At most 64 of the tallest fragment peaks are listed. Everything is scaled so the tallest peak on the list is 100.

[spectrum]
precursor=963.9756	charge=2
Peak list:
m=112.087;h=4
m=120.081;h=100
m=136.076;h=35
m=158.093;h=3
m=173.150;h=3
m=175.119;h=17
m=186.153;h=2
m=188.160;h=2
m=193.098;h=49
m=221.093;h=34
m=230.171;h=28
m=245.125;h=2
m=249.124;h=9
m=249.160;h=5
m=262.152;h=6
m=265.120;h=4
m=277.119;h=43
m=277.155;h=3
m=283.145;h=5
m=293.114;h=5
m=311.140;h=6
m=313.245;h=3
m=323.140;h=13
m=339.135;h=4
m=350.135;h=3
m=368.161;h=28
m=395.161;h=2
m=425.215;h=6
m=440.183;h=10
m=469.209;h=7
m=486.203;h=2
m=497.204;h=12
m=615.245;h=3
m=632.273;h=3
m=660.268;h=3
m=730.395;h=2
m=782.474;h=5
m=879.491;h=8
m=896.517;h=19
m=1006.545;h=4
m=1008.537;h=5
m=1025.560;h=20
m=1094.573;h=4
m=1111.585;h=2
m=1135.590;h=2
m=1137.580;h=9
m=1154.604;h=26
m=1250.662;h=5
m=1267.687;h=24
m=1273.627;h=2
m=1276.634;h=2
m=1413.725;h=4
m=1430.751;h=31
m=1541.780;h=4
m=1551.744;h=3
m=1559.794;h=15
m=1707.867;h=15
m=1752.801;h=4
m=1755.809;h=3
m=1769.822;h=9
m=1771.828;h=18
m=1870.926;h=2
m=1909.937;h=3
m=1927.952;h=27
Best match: GYFEYIEENK[+229.1629]YSR (near certain, 99%)
Bond coverage: 11 of 12; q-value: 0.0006; Protein's organism: Homo sapiens; Order not fixed by the main ion series: G1-Y2
Identified fragments: 112.087 = immonium R-NH3, 120.081 = immonium F, 136.076 = immonium Y, 158.093 = y1-NH3, 175.119 = y1, 193.098 = a2, 221.093 = b2, 230.171 = tag ion, 245.125 = y2-NH3, 249.124 = internal FE-CO, 249.160 = internal YI-CO, 262.152 = y2, 265.120 = internal EY-CO, 277.119 = internal FE, 277.155 = internal YI, 283.145 = internal YF-CO, 293.114 = internal EY, 311.140 = internal YF, 368.161 = b3, 425.215 = y3, 440.183 = internal YFE, 469.209 = a4, 497.204 = b4, 632.273 = a5, 660.268 = b5, 730.395 = internal EENK[+229.1629], 782.474 = y4, 879.491 = y5-NH3, 896.517 = y5, 1008.537 = y6-NH3, 1025.560 = y6, 1137.580 = y7-NH3, 1154.604 = y7, 1250.662 = y8-NH3, 1267.687 = y8, 1413.725 = y9-NH3, 1430.751 = y9, 1541.780 = y10-H2O, 1559.794 = y10

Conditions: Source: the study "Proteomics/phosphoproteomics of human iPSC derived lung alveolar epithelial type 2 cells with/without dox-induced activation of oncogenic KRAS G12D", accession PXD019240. Material from Homo sapiens was analysed. Sample conditions: strain: iPSC line with NKX2-1 GFP and SFTPC tdTomato reporters; material: iPSC-derived alveolar epithelial type 2 cells; genotype: doxycycline-inducible KRAS G12D in AAVS1; extract: whole proteome; tmt mix: doxycycline vs vehicle. Peptides were generated by digestion with trypsin. For these measurements the instrument was Q Exactive HF-X. Where isotope peaks gave a fragment's charge, it was converted to its singly charged m/z.